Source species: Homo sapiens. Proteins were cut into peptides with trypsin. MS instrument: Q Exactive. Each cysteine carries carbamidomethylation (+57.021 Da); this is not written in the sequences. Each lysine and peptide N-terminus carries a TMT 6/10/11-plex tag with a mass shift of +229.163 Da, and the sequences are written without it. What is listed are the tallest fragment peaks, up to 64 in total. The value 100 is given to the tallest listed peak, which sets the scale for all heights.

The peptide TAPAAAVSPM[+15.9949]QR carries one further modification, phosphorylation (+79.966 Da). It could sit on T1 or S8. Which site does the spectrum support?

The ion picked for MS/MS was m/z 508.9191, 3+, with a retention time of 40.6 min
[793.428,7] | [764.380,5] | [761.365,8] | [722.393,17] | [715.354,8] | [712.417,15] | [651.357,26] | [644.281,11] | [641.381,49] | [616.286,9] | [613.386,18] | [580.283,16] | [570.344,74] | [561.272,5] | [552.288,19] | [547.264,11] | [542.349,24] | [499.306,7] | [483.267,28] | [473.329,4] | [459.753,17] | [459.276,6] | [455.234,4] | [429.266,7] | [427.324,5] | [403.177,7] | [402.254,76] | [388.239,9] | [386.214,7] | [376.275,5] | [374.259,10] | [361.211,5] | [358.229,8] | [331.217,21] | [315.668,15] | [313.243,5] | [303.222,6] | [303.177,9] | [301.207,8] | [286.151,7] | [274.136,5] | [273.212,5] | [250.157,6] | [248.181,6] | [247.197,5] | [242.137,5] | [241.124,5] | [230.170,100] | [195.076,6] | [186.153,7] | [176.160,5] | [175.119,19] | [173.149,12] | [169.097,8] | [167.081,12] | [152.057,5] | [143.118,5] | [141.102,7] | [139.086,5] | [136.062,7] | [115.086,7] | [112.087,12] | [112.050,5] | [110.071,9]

S8 is the site: TAPAAAVS[+79.9663]PM[+15.9949]QR. Supporting ion data: b2 at 402.254, b4 at 570.344 and b5 at 641.381. Fit: S8, not T1.

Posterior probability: 0.99
What each peak is: R-NH3 immonium at 112.087; y1 at 175.119; cleaved tag at 230.170; y4-CH4SO 2+ at 242.137; y4 2+ at 274.136; y2-NH3 at 286.151; y2 at 303.177; a1 at 303.222; b1 at 331.217; a2 at 374.259; y3-CH4SO at 386.214; b2 at 402.254; y4-CH4SO at 483.267; b3 at 499.306; a4 at 542.349; y4 at 547.264; b4 at 570.344; a5 at 613.386; y5-H3PO4 at 616.286; b5 at 641.381; b6 at 712.417; y6-H3PO4 at 715.354